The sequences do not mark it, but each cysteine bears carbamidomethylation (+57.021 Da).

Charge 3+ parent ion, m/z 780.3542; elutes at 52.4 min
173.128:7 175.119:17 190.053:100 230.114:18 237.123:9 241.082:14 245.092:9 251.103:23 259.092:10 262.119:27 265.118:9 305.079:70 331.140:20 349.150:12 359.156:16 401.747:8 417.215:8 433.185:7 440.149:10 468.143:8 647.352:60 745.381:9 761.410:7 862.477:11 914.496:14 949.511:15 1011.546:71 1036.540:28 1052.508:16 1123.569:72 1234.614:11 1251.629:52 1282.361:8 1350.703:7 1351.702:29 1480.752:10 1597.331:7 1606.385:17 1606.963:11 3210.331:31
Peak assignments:
175.119 y1
190.053 b1
230.114 int(TQ)
237.123 int(YT-CO)
241.082 b2-CH4SO
265.118 int(YT)
305.079 b2
359.156 int(TQE)
440.149 a3
468.143 b3
647.352 y5
862.477 y7
949.511 y8
1036.540 y9
1123.569 y10
1234.614 y11-NH3
1251.629 y11
1350.703 y12
Top hit: (ac)-M(ox)DYYTQEVQSSSSKPEFVR (secure, 99%)
Mods: acetylation on the N-terminus and oxidation on M1
Precursor error: -0.7 ppm
Cleavages seen: 11 of 18

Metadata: The sample was sourced from Schistosoma mansoni. Cleavage enzyme: trypsin. For these measurements the instrument was Q Exactive HF.